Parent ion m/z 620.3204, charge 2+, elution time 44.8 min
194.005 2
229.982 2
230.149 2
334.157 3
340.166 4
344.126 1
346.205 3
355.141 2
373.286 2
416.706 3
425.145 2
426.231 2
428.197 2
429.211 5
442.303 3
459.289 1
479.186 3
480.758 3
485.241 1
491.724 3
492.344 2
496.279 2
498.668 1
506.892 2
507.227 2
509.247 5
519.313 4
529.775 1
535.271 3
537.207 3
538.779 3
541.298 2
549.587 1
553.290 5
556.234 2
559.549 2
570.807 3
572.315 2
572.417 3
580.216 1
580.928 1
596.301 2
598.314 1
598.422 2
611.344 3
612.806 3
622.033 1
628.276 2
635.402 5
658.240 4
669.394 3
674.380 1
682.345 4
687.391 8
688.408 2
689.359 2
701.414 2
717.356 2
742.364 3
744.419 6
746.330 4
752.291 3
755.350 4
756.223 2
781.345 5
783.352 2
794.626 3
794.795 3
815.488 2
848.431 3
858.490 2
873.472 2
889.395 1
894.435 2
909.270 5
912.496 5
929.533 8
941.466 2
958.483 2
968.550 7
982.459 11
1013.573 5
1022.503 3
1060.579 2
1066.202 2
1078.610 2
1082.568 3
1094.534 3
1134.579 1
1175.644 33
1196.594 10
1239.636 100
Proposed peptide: YM[Oxidation]NKVELQAK
Est. probability: 0.80
Not ruled out: none close
Marked peaks: 346.205 -> y3, 459.289 -> y4, 687.391 -> y6, 815.488 -> y7, 929.533 -> y8, 538.779 -> y9^2+, 425.145 -> b3, 781.345 -> b6, 894.435 -> b7, 1022.503 -> b8, 669.394 -> y6-18, 912.496 -> y8-17, 529.775 -> y9-18^2+, 1239.636 -> precursor

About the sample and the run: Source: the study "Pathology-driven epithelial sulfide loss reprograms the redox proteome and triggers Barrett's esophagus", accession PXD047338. Sample organism: Homo sapiens. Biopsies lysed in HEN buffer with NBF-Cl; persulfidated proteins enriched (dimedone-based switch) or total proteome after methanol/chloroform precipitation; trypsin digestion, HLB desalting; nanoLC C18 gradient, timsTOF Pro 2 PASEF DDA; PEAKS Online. Recorded for this sample: material: esophageal biopsy. Digestion: trypsin. The measurements were made on timsTOF Pro 2.